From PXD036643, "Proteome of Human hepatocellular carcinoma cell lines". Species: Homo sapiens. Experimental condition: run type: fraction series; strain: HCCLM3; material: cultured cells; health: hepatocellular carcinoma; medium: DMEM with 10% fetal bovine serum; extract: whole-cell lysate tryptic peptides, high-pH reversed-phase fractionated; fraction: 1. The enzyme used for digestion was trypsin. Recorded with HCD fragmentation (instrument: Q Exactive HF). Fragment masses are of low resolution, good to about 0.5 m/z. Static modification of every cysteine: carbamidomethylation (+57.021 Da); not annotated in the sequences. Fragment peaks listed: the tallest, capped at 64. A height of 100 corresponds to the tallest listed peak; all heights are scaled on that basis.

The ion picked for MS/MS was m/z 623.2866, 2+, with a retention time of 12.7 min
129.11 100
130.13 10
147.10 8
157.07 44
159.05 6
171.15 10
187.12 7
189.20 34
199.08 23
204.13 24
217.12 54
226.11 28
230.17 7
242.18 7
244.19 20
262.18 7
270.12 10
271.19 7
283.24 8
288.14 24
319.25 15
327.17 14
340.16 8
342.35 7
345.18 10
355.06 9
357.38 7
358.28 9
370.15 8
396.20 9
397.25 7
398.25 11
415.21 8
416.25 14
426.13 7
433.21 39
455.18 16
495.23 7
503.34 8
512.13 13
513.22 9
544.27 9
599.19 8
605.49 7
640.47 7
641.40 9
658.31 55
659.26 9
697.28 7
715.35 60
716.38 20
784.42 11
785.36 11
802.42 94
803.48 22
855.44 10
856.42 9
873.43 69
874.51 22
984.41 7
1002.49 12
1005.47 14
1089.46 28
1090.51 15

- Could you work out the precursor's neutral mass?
  From (m/z − 1.00728) × 2 we get 1244.559 Da.

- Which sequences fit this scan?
    GVSEASGPQNDGK | confident

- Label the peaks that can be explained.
  129.11: a(2)
147.10: y(1)
157.07: b(2)
187.12: y(2)-NH3
204.13: y(2)
226.11: b(3)-H2O
244.19: b(3)
319.25: y(3)
345.18: a(4)
358.28: y(7) 2+
415.21: y(4)-H2O
416.25: a(5)
426.13: b(5)-H2O
433.21: y(4)
544.27: y(5)-NH3
658.31: y(6)
659.26: y(6) isotope
697.28: y(7)-H2O
715.35: y(7)
716.38: y(7) isotope
802.42: y(8)
803.48: y(8) isotope
855.44: y(9)-H2O
873.43: y(9)
874.51: y(9) isotope
984.41: y(10)-H2O
1002.49: y(10)
1089.46: y(11)
1090.51: y(11) isotope

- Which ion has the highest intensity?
  m/z 129.11: a(2), the first 2 residues (GV), charge 1+, minus CO.